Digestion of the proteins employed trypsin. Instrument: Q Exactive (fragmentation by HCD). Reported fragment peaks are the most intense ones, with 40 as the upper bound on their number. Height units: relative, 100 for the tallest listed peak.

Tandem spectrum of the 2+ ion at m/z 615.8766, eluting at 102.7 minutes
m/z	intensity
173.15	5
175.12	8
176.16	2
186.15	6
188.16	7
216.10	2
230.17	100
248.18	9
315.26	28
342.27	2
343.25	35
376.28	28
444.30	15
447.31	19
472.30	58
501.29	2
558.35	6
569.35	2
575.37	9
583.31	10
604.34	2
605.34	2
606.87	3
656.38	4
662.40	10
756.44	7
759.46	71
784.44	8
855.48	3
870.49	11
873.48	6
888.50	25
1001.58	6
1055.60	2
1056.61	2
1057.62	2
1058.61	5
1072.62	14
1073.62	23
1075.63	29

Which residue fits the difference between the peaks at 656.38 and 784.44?
The difference is 128.06, which corresponds to glutamine (Q), residue mass 128.06.

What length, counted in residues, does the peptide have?
It contains 7 residues.

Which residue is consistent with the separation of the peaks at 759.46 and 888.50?
Peak-to-peak difference 129.04; matches glutamate (E), residue mass 129.04.

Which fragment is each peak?
216.10 -> int SQ; 230.17 -> cleaved tag; 315.26 -> a1; 343.25 -> b1; 376.28 -> y1; 444.30 -> a2; 447.31 -> y2; 472.30 -> b2; 558.35 -> y3-17; 569.35 -> b3; 575.37 -> y3; 606.87 -> precursor-18(2+); 656.38 -> b4; 662.40 -> y4; 756.44 -> a5; 759.46 -> y5; 784.44 -> b5; 855.48 -> b6; 870.49 -> y6-18; 888.50 -> y6

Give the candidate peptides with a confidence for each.
(+229.16)-IEPSQAK(+229.16)
How sure: very high

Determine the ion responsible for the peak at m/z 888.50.
m/z 888.50 is assigned as y6, that is, the last 6 residues (EPSQAK), charge 1+.